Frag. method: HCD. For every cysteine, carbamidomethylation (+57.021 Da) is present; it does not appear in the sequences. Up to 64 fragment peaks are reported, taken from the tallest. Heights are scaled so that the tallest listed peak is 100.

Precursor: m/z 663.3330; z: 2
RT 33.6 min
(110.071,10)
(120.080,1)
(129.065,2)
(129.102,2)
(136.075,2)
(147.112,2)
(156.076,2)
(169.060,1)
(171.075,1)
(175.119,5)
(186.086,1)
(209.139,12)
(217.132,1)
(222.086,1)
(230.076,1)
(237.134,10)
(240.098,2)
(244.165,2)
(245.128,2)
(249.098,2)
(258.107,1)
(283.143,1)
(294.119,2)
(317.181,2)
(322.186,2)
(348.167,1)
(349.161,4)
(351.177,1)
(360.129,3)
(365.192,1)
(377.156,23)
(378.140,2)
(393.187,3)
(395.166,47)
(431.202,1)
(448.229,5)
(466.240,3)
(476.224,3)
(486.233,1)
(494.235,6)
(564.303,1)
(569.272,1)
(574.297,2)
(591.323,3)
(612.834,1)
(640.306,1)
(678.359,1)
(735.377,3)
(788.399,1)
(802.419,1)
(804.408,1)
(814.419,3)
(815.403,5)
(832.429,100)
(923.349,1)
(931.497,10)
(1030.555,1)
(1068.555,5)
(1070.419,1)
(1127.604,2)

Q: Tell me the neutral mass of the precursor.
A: Neutral mass = 2 × (m/z − 1.00728) = 1324.651 Da.

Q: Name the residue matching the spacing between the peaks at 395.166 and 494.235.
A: Observed difference: 99.069. Matching residue: valine (V). Residue mass: 99.068.

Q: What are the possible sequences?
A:
1. EQHVPGSPFTAR (confidence 0.99)

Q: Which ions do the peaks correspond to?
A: [(832.429, "y8"), (395.166, "b3"), (377.156, "b3-H2O"), (209.139, "HV-CO internal"), (931.497, "y9"), (237.134, "HV internal"), (110.071, "immonium H"), (494.235, "b4"), (1068.555, "y10"), (815.403, "y8-NH3"), (175.119, "y1"), (476.224, "b4-H2O"), (466.240, "a4"), (591.323, "y5"), (814.419, "y8-H2O"), (735.377, "y7"), (574.297, "y5-NH3"), (378.140, "b3-NH3"), (240.098, "b2-H2O"), (245.128, "PF internal"), (217.132, "PF-CO internal"), (120.080, "immonium F"), (258.107, "b2"), (486.233, "PGSPF internal"), (678.359, "y6"), (365.192, "QHV internal")]

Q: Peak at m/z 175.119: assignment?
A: For m/z 175.119, the assignment is y1: the last residue (R), charge 1+.

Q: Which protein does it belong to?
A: Filamin-A (FLNA, P21333), residues 1940 to 1951.